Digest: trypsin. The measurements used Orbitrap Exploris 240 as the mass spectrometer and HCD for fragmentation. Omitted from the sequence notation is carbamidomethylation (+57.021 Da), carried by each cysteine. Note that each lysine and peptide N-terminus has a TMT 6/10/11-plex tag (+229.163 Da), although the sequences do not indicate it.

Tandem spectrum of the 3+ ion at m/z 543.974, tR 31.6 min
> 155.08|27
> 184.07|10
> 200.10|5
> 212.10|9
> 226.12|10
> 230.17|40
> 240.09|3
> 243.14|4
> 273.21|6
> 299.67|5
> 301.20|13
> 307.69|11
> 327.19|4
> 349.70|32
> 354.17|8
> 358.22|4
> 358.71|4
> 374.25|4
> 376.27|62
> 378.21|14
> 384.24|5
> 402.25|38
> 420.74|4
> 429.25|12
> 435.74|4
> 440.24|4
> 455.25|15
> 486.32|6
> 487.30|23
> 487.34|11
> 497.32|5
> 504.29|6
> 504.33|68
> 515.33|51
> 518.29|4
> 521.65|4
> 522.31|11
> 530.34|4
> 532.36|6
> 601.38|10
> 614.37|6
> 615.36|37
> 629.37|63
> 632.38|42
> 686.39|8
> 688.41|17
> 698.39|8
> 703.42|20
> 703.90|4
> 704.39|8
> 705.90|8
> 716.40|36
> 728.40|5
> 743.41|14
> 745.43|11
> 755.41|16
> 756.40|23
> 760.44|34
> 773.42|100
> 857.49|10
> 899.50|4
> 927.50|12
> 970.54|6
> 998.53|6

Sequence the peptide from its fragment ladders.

Given a precursor m/z of 543.974 and a charge of 3+, the neutral mass equals 1628.900 Da.

y fragments, read from the C-terminus, starting with one water and one proton (19.018):
y1 376.27: +357.25 = K(+229.16)
y2 504.33: +128.06 = Q
y3 632.38: +128.05 = Q
y4 703.42: +71.04 = A
y5 760.44: +57.02 = G
y6 857.49: +97.05 = P
From the final y ion to the full peptide (MH+): 772.42 = a gap, not read here

Start at 1.007 (a proton) and follow the b series from the N-terminus:
b1 301.20: +300.19 = A with the terminal +229.16
b2 402.25: +101.05 = T
b3 515.33: +113.08 = L/I
b4 629.37: +114.04 = N
b5 716.40: +87.03 = S
b6 773.42: +57.02 = G
b8 927.50: +154.08 = a gap, perhaps G + P
b9 998.53: +71.03 = A
The gap from the last b ion to the whole peptide (MH+, less water) is 613.37, which corresponds to a gap, not read here

Peptide: ATLNSGPGAQQK | calculated mass: 1628.925 Da. The ladders do not distinguish L from I.

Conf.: 0.99
Peaks accounted for:
mz,ion
155.08,internal-GP
200.10,internal-AQ
212.10,internal-GPG
226.12,internal-PGA
230.17,intact tag
273.21,a1
301.20,b1
354.17,internal-PGAQ
374.25,a2
376.27,y1
384.24,b2-H2O
402.25,b2
420.74,y6-NH3++
429.25,y6++
486.32,y2-H2O
487.30,y2-NH3
487.34,a3
497.32,b3-H2O
504.33,y2
515.33,b3
601.38,a4
614.37,y3-H2O
615.36,y3-NH3
629.37,b4
632.38,y3
686.39,y4-NH3
688.41,a5
698.39,b5-H2O
703.42,y4
716.40,b5
743.41,y5-NH3
745.43,a6
755.41,b6-H2O
756.40,b6-NH3
760.44,y5
773.42,b6
857.49,y6
899.50,a8
927.50,b8
970.54,a9
998.53,b9